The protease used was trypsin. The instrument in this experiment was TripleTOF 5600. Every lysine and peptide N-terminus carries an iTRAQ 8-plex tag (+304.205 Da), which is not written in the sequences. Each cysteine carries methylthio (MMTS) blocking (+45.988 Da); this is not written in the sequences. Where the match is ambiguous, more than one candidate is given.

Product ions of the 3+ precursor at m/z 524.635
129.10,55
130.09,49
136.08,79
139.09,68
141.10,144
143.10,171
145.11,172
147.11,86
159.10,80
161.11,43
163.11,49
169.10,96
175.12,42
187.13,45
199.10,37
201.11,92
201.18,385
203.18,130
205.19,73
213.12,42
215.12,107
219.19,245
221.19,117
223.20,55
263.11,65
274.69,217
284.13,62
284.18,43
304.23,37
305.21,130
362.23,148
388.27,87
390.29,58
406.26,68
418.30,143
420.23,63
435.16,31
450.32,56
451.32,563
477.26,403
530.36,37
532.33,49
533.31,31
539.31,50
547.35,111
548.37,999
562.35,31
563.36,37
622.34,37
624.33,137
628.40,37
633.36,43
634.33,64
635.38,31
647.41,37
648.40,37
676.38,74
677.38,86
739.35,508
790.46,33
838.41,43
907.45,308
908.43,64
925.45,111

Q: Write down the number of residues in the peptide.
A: 9 residues.

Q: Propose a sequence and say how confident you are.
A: GDFDVSVPK
Est. probability: 99%
Runners-up: nothing close

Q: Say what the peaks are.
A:
ion	m/z
y2²⁺	274.69
tag ion	305.21
b1	362.23
y1	451.32
b2	477.26
y2-H2O	530.36
y7-H2O²⁺	539.31
y2	548.37
b3	624.33
b4	739.35
b5	838.41
b6-H2O	907.45
b6	925.45

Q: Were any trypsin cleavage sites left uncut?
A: None.

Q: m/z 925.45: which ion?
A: The signal at m/z 925.45 is annotated b6: the first 6 residues (GDFDVS), charge 1+.

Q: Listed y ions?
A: y1 and y2.

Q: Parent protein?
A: Neuroblast differentiation-associated protein AHNAK (AHNAK, Q09666), residues 4865 to 4873.